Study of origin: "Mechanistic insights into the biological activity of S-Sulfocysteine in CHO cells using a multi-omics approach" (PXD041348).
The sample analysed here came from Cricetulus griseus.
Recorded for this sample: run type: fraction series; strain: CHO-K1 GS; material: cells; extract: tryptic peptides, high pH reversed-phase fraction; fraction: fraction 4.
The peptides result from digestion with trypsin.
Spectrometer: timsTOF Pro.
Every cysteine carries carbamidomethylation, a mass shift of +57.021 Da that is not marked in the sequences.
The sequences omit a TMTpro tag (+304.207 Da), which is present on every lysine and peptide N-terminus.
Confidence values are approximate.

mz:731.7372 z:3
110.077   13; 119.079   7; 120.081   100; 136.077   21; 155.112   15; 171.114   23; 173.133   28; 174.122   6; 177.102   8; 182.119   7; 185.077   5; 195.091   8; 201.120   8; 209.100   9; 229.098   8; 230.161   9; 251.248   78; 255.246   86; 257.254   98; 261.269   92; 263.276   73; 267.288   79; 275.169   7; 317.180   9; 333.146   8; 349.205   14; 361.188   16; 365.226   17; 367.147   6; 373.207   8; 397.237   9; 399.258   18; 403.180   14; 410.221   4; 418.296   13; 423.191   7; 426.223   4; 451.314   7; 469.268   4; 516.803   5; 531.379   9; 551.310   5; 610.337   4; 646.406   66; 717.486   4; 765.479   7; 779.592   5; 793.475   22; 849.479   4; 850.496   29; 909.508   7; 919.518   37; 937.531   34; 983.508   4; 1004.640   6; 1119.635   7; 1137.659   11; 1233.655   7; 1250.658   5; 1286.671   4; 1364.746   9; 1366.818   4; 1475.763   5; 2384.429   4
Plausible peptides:
1. LLDFGSLSNLQVTQPTVG [90%]
Matched intensity: 27%
Bond coverage: 7 of 17
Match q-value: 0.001
Assigned peaks: imm. F at 120.081, b3 at 646.406, b6-H2O at 919.518, b6 at 937.531, b5 at 850.496, b4 at 793.475, b1 at 418.296, b2 at 531.379, y4 at 373.207, a4 at 765.479, b8-H2O at 1119.635